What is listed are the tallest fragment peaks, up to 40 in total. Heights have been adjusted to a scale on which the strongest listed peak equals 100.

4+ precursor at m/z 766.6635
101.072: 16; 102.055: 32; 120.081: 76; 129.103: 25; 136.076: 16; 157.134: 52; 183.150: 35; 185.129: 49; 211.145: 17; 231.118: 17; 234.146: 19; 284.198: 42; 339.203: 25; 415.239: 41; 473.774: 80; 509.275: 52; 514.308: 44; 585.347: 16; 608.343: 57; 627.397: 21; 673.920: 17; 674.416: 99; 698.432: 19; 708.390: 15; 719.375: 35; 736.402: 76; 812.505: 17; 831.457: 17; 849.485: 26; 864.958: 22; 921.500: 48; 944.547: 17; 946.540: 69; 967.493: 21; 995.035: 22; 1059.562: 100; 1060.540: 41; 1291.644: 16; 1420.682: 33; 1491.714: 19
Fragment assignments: 101.072 Imm-Q | 102.055 Imm-E | 120.081 Imm-F | 129.103 y1-H2O | 157.134 a2 | 183.150 int PL-CO | 185.129 b2 | 211.145 int PL | 231.118 int VM | 234.146 y2 | 284.198 b3 | 339.203 int PLQ | 415.239 b4 | 473.774 y8^2 | 509.275 y4 | 514.308 b5 | 585.347 int PLQVF | 608.343 y5 | 627.397 b6 | 698.432 b7 | 719.375 y6-NH3 | 736.402 y6 | 849.485 y7 | 864.958 b15^2 | 921.500 b16^2 | 946.540 y8 | 995.035 b17^2 | 1059.562 b18^2
Best hit: AIVMVIAPEKFRDEELFEPLQVFQSK - 99%
Formula: C142H223N33O40S; Error: +3.2 ppm; Matched intensity: 78%; Bonds covered: 15 of 25; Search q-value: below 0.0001; Measured neutral mass: 3062.625 Da; Order not shown by the fragments: A1-I2, P8-E15, F23-Q24, S25-K26

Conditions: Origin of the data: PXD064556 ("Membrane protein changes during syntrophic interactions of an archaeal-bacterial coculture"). The study covers Nitratidesulfovibrio vulgaris str. Hildenborough and Methanococcus maripaludis S2. Conditions of this sample: material: whole cells; medium: CCMA medium, anaerobic, 37 °C; time: stationary phase. The proteins had been digested by trypsin. Instrument used: Orbitrap Exploris 480. Fragmentation used: HCD.